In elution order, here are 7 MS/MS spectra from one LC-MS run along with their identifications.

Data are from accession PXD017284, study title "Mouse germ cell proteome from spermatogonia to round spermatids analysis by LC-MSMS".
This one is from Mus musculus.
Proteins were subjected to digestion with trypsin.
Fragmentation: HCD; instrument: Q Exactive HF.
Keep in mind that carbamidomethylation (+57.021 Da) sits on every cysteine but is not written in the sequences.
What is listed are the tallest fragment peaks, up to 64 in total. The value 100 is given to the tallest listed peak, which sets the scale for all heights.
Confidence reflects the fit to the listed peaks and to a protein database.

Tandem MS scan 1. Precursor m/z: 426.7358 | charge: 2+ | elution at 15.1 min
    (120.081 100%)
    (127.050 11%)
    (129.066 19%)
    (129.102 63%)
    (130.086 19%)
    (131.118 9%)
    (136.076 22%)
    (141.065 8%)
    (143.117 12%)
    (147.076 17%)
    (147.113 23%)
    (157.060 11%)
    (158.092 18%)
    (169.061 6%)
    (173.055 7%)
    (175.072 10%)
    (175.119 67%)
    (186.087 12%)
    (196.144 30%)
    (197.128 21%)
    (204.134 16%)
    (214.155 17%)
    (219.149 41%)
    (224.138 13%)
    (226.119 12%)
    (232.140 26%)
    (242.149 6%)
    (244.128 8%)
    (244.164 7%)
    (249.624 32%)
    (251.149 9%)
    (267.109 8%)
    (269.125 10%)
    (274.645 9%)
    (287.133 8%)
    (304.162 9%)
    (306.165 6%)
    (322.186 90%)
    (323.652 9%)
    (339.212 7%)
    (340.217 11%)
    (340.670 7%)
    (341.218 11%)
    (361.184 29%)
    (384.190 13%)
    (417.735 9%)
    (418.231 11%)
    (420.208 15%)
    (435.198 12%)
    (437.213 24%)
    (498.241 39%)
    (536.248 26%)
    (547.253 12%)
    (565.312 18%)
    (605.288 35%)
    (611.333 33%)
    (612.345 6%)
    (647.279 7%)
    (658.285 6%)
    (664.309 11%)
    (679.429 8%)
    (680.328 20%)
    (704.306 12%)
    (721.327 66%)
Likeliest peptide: QLLHEGR [near certain]
Mods: none; Theoretical neutral mass: 851.4613 Da; Precursor error: -5.0 ppm; Share of listed intensity explained: 23%; Bonds covered: 5 of 6; Precursor neutral mass: 851.457 Da
Marked peaks:
175.119 → y1 +R
232.140 → y2 +G
361.184 → y3 +E
498.241 → y4 +H
249.624 → y4++
306.165 → y5++ +L
242.149 → b2 +QL
158.092 → y1-NH3
224.138 → b2-H2O
214.155 → a2
417.735 → p-H2O++
437.213 → int(LHEG)
Looks chimeric with: MGQTMER (2+, m/z 426.69): y2 304.162, y3 435.198, y4 536.248, y5 664.309, y6 721.327

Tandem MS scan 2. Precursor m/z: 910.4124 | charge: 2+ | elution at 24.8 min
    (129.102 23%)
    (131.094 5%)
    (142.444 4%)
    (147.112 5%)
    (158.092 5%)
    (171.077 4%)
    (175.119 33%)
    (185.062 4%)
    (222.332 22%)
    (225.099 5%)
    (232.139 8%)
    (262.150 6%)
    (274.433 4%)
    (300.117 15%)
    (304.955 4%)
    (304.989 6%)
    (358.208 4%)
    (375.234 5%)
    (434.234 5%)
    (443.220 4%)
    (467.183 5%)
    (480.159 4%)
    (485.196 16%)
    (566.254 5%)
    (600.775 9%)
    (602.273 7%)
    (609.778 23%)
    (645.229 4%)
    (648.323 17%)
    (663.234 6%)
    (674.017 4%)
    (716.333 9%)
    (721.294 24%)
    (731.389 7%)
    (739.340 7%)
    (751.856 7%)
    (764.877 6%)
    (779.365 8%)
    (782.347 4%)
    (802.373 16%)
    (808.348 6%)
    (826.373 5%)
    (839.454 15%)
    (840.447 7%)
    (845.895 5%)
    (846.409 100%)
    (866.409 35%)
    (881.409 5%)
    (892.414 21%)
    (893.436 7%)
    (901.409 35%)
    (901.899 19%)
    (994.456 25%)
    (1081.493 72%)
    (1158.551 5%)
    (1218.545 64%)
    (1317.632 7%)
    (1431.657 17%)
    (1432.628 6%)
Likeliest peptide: ESTAGGVHSQSMGSELSR [near certain]
Mods: none; Theoretical neutral mass: 1818.8166 Da; Precursor error: -3.5 ppm; Share of listed intensity explained: 59%; Bonds covered: 14 of 17; Precursor neutral mass: 1818.810 Da
Marked peaks:
175.119 → y1 +R
262.150 → y2 +S
375.234 → y3 +L
648.323 → y6 +GSE
779.365 → y7 +M
866.409 → y8 +S
994.456 → y9 +Q
1081.493 → y10 +S
1218.545 → y11 +H
609.778 → y11++
1317.632 → y12 +V
1431.657 → y14 +GG
716.333 → y14++
751.856 → y15++ +A
802.373 → y16++ +T
845.895 → y17++ +S
602.273 → b7
739.340 → b8 +H
826.373 → b9 +S
158.092 → y1-NH3
358.208 → y3-NH3
600.775 → y11-H2O++
300.117 → b3-H2O
485.196 → b6-H2O
808.348 → b9-H2O
901.409 → p-H2O++
901.899 → p-NH3++
225.099 → int(HS)

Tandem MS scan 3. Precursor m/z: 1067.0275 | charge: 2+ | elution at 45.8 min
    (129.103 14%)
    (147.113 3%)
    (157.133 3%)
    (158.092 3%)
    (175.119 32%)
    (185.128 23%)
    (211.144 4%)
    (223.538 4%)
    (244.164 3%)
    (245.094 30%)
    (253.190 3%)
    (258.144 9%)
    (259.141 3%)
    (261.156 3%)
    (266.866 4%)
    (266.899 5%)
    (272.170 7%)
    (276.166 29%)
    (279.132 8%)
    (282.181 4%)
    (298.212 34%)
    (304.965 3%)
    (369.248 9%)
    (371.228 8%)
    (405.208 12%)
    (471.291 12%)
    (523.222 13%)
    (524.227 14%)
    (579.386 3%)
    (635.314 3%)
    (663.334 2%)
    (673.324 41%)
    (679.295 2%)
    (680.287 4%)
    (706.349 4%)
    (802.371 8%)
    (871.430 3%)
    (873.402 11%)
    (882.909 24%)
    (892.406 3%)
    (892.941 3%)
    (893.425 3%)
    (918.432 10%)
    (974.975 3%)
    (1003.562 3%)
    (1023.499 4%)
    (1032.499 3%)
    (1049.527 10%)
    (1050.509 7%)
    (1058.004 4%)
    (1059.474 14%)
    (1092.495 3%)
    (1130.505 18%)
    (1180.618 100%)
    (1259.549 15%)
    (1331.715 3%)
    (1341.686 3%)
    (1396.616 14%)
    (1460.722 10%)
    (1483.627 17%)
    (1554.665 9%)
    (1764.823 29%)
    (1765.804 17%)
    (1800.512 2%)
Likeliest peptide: ALLAPLASHEAGEAEPGSQER [near certain]
Mods: none; Theoretical neutral mass: 2132.0498 Da; Precursor error: -4.4 ppm; Share of listed intensity explained: 49%; Bonds covered: 13 of 20; Precursor neutral mass: 2132.040 Da
Marked peaks:
175.119 → y1 +R
673.324 → y6
802.371 → y7 +E
873.402 → y8 +A
1059.474 → y10 +GE
1130.505 → y11 +A
1259.549 → y12 +E
1396.616 → y13 +H
1483.627 → y14 +S
1554.665 → y15 +A
1764.823 → y17 +PL
882.909 → y17++
918.432 → y18++ +A
974.975 → y19++ +L
185.128 → b2 +AL
298.212 → b3 +L
369.248 → b4 +A
579.386 → b6 +PL
1003.562 → b10
1331.715 → b14
1460.722 → b15 +E
158.092 → y1-NH3
157.133 → a2
211.144 → int(PL)
282.181 → int(LAP)
635.314 → int(PLASHE)

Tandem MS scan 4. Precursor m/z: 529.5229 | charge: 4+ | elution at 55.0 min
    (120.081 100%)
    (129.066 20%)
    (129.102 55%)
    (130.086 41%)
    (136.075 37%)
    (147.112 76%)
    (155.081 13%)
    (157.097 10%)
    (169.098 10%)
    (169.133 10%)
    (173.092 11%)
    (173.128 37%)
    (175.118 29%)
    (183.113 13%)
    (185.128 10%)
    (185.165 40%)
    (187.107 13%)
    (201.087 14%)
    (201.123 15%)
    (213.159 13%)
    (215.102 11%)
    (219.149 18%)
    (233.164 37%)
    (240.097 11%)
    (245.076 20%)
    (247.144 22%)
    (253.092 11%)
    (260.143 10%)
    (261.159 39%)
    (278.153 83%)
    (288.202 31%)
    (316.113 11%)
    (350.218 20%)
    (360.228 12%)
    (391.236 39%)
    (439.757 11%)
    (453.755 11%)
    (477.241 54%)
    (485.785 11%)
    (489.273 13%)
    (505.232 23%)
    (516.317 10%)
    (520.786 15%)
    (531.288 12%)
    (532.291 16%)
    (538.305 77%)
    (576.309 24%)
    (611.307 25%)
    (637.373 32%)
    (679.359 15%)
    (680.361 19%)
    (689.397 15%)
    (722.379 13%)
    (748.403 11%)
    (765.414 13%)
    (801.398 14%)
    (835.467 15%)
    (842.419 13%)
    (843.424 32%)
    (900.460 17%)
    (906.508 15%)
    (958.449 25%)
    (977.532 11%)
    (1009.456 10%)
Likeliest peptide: LVHDKELAAEDEQVFLMK [near certain]
Mods: none; Theoretical neutral mass: 2114.0718 Da; Precursor error: -4.4 ppm; Share of listed intensity explained: 61%; Bonds covered: 12 of 17; Precursor neutral mass: 2114.062 Da
Marked peaks:
147.112 → y1 +K
278.153 → y2 +M
391.236 → y3 +L
538.305 → y4 +F
637.373 → y5 +V
213.159 → b2 +LV
350.218 → b3 +H
722.379 → b6 +DKE
835.467 → b7 +L
906.508 → b8 +A
453.755 → b8++
977.532 → b9 +A
489.273 → b9++
611.307 → b11++ +ED
129.102 → y1-H2O
130.086 → y1-NH3
260.143 → y2-H2O
748.403 → y6-NH3
576.309 → b5-NH3
185.165 → a2
173.092 → int(AE-CO)
185.128 → int(LA)
201.087 → int(AE)
219.149 → int(VF-CO)
233.164 → int(FL-CO)
245.076 → int(ED)
247.144 → int(VF)
253.092 → int(HD)
261.159 → int(FL)
316.113 → int(AED)
360.228 → int(VFL)
120.081 → F immonium
Looks chimeric with: KSDIDEIVLVGGSTR (3+, m/z 530.29): y1 175.118, y5 477.241, y7 689.397, b7 801.398, b8 900.460

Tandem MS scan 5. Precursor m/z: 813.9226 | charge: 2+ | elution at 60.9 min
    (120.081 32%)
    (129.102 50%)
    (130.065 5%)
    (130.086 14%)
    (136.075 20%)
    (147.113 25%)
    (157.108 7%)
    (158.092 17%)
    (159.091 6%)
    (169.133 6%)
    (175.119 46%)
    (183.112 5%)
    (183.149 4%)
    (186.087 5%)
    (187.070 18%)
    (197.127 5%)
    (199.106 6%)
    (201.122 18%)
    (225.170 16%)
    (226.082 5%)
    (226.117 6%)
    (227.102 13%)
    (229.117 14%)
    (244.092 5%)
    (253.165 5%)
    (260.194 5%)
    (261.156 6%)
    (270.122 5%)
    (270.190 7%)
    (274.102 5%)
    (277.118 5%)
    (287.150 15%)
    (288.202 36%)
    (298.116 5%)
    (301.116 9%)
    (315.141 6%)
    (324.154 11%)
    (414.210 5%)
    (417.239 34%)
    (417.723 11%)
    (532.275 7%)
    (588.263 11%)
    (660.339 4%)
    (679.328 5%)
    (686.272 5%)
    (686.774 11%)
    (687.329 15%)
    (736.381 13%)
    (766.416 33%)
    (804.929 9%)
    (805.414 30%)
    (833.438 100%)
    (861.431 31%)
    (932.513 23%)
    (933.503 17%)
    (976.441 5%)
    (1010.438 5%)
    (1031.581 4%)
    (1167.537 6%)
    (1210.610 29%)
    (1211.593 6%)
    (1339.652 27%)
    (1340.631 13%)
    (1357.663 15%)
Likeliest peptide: RLPNIGDLSEDEIR [near certain]
Mods: none; Theoretical neutral mass: 1625.8373 Da; Precursor error: -4.1 ppm; Share of listed intensity explained: 38%; Bonds covered: 7 of 13; Precursor neutral mass: 1625.831 Da
Marked peaks:
175.119 → y1 +R
288.202 → y2 +I
417.239 → y3 +E
532.275 → y4 +D
861.431 → y7 +LSE
976.441 → y8 +D
1357.663 → y12
679.328 → y12++
270.190 → b2 +RL
766.416 → b7
1210.610 → b11
1339.652 → b12 +E
157.108 → y1-H2O
158.092 → y1-NH3
1340.631 → y12-NH3
253.165 → b2-NH3
804.929 → p-H2O++
805.414 → p-NH3++

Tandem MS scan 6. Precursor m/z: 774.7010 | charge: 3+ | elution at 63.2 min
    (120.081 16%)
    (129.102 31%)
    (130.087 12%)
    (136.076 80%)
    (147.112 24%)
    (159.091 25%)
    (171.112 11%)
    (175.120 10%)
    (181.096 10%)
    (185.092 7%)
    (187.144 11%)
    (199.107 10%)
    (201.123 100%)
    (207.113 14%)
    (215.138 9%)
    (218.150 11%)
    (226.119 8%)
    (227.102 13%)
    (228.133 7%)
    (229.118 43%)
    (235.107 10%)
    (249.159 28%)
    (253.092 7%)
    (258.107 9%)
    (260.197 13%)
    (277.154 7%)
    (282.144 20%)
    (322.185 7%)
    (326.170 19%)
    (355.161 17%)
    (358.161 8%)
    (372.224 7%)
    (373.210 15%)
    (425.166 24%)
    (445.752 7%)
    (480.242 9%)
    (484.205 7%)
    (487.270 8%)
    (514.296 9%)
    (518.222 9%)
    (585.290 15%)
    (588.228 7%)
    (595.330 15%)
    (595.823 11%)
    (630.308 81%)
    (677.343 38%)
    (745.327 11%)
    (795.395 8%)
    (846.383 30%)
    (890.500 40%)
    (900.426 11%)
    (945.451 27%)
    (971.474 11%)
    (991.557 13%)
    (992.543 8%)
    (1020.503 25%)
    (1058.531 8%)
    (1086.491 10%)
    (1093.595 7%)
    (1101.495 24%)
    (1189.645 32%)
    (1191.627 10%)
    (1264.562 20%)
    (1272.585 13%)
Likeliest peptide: KAGCFLPPDDYLVTDPEQEK [very likely]
Mods: only the fixed ones; Theoretical neutral mass: 2321.0886 Da; Precursor error: -3.2 ppm; Share of listed intensity explained: 37%; Bonds covered: 7 of 19; Precursor neutral mass: 2321.081 Da
Marked peaks:
147.112 → y1 +K
630.308 → y5
846.383 → y7 +TD
945.451 → y8 +V
1058.531 → y9 +L
677.343 → b6
1101.495 → b10
1264.562 → b11 +Y
129.102 → y1-H2O
130.087 → y1-NH3
355.161 → int(PEQ)
425.166 → int(PPDD)
484.205 → int(PEQE)
588.228 → int(PPDDY)
136.076 → Y immonium

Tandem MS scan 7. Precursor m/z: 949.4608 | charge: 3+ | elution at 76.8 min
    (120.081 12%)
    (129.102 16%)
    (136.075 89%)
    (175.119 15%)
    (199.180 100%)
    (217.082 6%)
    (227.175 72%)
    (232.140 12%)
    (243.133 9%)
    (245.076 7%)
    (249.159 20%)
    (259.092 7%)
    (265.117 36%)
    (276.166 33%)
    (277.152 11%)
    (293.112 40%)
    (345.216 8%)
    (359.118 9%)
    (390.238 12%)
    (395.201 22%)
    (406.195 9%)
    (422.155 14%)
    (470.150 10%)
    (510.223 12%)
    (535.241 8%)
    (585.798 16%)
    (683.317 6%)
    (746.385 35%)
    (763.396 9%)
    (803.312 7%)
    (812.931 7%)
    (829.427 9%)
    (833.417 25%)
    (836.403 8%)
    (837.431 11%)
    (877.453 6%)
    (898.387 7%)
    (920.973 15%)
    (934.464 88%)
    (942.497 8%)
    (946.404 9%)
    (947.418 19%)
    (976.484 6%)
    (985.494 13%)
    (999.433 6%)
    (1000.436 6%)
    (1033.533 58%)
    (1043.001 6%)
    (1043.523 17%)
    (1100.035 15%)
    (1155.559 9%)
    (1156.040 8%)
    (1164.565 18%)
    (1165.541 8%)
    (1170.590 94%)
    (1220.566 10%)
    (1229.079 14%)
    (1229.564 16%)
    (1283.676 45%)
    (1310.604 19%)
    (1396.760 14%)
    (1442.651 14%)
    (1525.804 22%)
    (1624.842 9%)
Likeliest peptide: ILYEENDESEVEIIHVTSPMLETR [near certain]
Mods: none; Theoretical neutral mass: 2845.3692 Da; Precursor error: -3.0 ppm; Share of listed intensity explained: 79%; Bonds covered: 18 of 23; Precursor neutral mass: 2845.361 Da
Marked peaks:
175.119 → y1 +R
276.166 → y2 +T
746.385 → y6
833.417 → y7 +S
934.464 → y8 +T
1033.533 → y9 +V
1170.590 → y10 +H
585.798 → y10++
1283.676 → y11 +I
1396.760 → y12 +I
1525.804 → y13 +E
763.396 → y13++
812.931 → y14++ +V
877.453 → y15++ +E
920.973 → y16++ +S
985.494 → y17++ +E
1043.001 → y18++ +D
1100.035 → y19++ +N
1229.079 → y21++ +EE
1310.604 → y22++ +Y
227.175 → b2 +IL
390.238 → b3 +Y
976.484 → y17-H2O++
1155.559 → y20-H2O++
1220.566 → y21-NH3++
1156.040 → b20-H2O++
199.180 → a2
217.082 → int(ES)
243.133 → int(EI)
245.076 → int(DE)
249.159 → int(LY-CO)
259.092 → int(EE)
265.117 → int(YE-CO)
277.152 → int(LY)
293.112 → int(YE)
359.118 → int(END)
406.195 → int(LYE)
422.155 → int(YEE)
535.241 → int(LYEE)
136.075 → Y immonium